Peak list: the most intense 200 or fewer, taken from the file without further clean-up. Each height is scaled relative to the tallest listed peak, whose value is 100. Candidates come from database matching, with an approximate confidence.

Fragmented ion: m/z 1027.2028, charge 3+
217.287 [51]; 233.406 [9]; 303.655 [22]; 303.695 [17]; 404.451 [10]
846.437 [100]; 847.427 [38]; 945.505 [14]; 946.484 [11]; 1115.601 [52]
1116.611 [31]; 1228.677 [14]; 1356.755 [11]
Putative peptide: TTNEEYLLDLEGVFVQIGLVPSTDWLK (confidence 60%) or something else (confidence 40%)
What each peak is: [(846.437, "y7"), (1115.601, "y10"), (1116.611, "y10 isotope"), (945.505, "y8"), (1356.755, "y12")]

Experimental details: Sample: Streptococcus mutans serotype C. Conditions of this sample: material: cytoplasmic membrane; medium: Terleckyj defined medium; genotype: wild type. The proteins were cleaved with trypsin. Spectra were acquired on Q Exactive HF.